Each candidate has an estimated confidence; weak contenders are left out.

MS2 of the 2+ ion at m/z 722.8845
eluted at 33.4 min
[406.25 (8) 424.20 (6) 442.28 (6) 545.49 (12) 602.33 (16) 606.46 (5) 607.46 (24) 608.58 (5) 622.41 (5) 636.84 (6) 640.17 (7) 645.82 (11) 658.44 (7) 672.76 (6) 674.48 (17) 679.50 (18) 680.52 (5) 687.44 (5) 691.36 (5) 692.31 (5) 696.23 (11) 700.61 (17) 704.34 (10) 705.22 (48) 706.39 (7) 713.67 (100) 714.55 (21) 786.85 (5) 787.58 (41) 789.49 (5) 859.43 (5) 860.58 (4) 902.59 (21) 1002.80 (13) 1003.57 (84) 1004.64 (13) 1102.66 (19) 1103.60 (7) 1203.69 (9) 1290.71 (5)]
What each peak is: y4 545.49 | y5 +E 674.48 | y6 +L 787.58 | y7 +D 902.59 | y8 +T 1003.57 | y9 +V 1102.66 | y10 +T 1203.69 | y10 2+ 602.33 | y11 +S 1290.71 | y11 2+ 645.82 | b5 442.28 | b7 +TD 658.44 | b5-H2O 424.20 | precursor-H2O 2+ 713.67 | y8 isotope 1004.64 | y9 isotope 1103.60
Top candidate: GPSTVTDLEETK(+6)R(+6), probability 99%
Mods: a heavy SILAC label on K12 and a heavy SILAC label on R13
Calculated monoisotopic mass: 1443.7608 Da
Share of listed intensity explained: 60%
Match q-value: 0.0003
Protein match: AP-2 complex subunit alpha-2 (Ap2a2, P17427)
Location: 620-632
Organism: Mus musculus
Observed mass: 1443.754 Da
Order not shown by the fragments: G1-P2, E10-R13

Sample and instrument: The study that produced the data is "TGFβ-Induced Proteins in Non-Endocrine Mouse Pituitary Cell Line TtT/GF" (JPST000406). Taxon: Mus musculus. Recorded for this sample: strain: TtT/GF; material: cultured cells; silac mix: vehicle (light) and TGFβ (heavy); fraction: fraction 5. For digestion, trypsin was used. Recorded on LTQ Orbitrap. Fragment tolerance: 0.5 m/z.